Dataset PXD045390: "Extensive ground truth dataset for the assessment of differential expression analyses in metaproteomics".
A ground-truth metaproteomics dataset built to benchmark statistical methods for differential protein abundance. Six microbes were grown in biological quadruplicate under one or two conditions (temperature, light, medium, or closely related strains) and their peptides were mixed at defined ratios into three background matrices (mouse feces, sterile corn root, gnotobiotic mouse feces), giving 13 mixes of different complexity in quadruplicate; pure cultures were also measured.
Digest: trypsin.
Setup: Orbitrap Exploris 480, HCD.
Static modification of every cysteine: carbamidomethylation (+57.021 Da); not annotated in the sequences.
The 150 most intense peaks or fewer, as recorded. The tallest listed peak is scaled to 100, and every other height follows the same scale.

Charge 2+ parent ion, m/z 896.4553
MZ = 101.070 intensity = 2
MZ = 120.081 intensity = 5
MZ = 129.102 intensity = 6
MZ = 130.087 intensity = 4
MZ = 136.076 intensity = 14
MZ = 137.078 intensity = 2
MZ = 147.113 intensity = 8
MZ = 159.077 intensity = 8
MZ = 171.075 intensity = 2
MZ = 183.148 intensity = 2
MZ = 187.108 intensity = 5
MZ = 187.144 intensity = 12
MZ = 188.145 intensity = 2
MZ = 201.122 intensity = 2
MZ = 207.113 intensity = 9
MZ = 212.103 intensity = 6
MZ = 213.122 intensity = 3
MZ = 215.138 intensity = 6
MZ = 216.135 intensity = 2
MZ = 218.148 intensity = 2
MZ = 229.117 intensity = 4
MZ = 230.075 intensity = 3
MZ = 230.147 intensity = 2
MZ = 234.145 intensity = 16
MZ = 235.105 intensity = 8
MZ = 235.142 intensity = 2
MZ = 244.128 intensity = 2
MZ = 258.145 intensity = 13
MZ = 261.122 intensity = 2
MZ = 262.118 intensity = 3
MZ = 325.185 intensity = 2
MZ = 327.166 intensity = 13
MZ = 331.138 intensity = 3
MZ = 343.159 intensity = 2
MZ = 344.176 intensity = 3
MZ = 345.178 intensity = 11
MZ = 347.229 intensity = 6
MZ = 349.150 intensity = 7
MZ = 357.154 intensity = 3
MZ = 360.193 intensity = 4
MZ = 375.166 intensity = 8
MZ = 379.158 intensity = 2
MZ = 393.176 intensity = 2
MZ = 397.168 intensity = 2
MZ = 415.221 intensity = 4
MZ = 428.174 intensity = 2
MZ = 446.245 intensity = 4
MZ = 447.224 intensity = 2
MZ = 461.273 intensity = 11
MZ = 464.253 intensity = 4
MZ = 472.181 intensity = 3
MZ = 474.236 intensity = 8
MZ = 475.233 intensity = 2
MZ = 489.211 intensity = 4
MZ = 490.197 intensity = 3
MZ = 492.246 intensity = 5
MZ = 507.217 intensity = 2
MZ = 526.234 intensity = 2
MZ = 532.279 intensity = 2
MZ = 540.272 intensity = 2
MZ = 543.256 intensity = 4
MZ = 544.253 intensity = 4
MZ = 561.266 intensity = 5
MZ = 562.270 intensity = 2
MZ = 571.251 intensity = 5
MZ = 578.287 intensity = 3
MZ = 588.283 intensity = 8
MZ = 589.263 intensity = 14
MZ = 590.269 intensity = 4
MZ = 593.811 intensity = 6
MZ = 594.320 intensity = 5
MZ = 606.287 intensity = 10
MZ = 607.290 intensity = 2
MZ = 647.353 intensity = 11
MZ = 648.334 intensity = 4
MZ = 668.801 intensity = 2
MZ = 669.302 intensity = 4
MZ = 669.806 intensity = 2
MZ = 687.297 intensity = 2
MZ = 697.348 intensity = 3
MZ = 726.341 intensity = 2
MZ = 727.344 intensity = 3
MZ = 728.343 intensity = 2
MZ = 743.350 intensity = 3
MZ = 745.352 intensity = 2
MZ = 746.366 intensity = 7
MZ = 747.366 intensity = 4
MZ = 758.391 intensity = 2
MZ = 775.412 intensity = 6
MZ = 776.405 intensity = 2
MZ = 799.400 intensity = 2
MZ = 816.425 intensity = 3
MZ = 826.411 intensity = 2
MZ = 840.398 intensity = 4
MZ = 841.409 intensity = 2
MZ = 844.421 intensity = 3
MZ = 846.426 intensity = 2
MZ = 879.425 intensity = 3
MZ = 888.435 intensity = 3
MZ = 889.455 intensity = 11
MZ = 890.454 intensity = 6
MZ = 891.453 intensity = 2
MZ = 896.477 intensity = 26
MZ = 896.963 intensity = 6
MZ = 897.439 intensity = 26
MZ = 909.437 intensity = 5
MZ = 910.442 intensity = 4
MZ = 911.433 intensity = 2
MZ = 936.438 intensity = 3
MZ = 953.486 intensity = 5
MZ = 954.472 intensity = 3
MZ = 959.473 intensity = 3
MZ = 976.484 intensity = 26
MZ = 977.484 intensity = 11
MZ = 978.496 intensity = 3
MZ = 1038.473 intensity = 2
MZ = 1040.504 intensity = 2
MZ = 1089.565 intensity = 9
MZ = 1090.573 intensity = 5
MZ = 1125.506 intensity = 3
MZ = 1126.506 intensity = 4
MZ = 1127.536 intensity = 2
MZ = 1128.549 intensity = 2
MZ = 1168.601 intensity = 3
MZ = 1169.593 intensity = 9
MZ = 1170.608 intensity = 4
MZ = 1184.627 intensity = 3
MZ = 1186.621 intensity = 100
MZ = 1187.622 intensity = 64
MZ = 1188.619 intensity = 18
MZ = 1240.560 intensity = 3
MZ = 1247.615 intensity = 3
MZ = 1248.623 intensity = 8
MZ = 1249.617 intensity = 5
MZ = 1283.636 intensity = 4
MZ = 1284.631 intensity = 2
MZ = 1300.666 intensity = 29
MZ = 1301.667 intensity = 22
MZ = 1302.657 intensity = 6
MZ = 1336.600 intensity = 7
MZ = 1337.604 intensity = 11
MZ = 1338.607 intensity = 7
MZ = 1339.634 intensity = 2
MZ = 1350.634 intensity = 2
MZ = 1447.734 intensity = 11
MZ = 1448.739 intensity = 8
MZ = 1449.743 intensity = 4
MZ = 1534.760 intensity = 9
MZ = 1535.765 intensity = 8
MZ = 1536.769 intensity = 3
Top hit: TGVSFNPLSNQWNLSK (prob. 99%)
Mods: none
Molecular formula: C80H122N22O25
Protein: Ubiquinone biosynthesis O-methyltransferase (ubiG, Q1MBA9)
Position in protein: 219-234
Species: Rhizobium johnstonii
Peak assignments: y10 1186.621; y10 M+1 1187.622; y11 1300.666; y8 976.484; y11 M+1 1301.667; y10 M+2 1188.619; y2 234.145; b6-NH3 589.263; b3 258.145; b4-H2O 327.166; y8 M+1 977.484; b4 345.178; y4 461.273; y5 647.353; y12 1447.734; y7 889.455; b6 606.287; int. SF-CO 207.113; y13 1534.760; y9 1089.565; y10-NH3 1169.593; y12 M+1 1448.739; y1 147.113; y13 M+1 1535.765; b5-H2O 474.236; b6-H2O 588.283; b2 159.077; int. SF 235.105; int. SFN 349.150; y3 347.229; y10++ 593.811; y7 M+1 890.454; int. NP 212.103; y1-H2O 129.102; y6 775.412; imm F 120.081; b5 492.246; y9 M+1 1090.573; int. VS 187.108; y11-NH3 1283.636; y1-NH3 130.087; y12 M+2 1449.743; b6-NH3 M+1 590.269; a5 464.253; int. FN 262.118; y10-H2O 1168.601; y8 M+2 978.496; int. SFN-H2O 331.138; b8 816.425; y13 M+2 1536.769; b8-NH3 799.400; imm Q 101.070; b6 M+1 607.290; int. GVS 244.128; y11-NH3 M+1 1284.631; b11-H2O 1127.536; y6-NH3 758.391; int. NPL 325.185; a3 230.147; b11-H2O M+1 1128.549; y7 M+2 891.453; y2-H2O 216.135; int. LS 201.122
Likely also present: TIEAMQAVIDNYPNSEYVDDAQAK, 3+, precursor 895.74. Ions: b2 215.138; y2 218.148; b4 415.221; b7 745.352; y7 746.366; b8 844.421; y8 909.437; y9 1038.473; y10 1125.506; y12 1336.600